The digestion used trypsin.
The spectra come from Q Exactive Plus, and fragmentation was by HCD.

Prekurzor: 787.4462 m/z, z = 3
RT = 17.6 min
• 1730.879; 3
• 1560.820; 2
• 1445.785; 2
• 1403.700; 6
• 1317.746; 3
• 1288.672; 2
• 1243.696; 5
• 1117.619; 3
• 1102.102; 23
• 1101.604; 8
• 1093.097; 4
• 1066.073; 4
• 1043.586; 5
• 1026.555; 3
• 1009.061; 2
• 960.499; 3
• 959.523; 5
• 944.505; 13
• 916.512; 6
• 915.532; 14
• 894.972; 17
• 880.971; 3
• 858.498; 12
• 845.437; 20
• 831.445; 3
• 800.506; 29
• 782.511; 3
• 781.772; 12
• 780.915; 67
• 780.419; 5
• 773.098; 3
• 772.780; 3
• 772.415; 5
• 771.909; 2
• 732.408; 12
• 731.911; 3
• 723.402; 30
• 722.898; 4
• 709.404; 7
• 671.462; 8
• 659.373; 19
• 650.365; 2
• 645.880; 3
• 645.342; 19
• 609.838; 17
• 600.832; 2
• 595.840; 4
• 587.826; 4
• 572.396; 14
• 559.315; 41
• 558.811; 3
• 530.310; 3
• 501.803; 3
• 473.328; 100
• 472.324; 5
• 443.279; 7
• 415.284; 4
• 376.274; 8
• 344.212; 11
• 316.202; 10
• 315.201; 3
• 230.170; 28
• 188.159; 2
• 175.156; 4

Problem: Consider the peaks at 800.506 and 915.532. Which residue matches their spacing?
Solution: Gap of 115.026 observed, consistent with residue mass 115.027 for asparagine (N) with deamidation.

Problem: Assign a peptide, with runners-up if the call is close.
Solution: [+229.1629]-NVSDK[+229.1629]DTVQN[+0.9840]EVVPK[+229.1629]
Match confidence: confident, 99%

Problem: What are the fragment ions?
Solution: 230.170 (whole tag) | 344.212 (b1) | 376.274 (y1) | 415.284 (a2) | 443.279 (b2) | 473.328 (y2) | 501.803 (b5^2) | 530.310 (b3) | 559.315 (b6^2) | 572.396 (y3) | 600.832 (b7-H2O^2) | 609.838 (b7^2) | 645.342 (b4) | 650.365 (b8-H2O^2) | 659.373 (b8^2) | 671.462 (y4) | 723.402 (b9^2) | 771.909 (b10-H2O^2) | 780.915 (b10^2) | 781.772 (parent-NH3^3) | 800.506 (y5) | 845.437 (b11^2) | 858.498 (y11^2) | 894.972 (b12^2) | 915.532 (y6) | 944.505 (b13^2) | 959.523 (y13^2) | 1009.061 (y14^2) | 1026.555 (y7-NH3) | 1043.586 (y7) | 1117.619 (b6) | 1243.696 (y9) | 1317.746 (b8) | 1445.785 (b9) | 1560.820 (b10)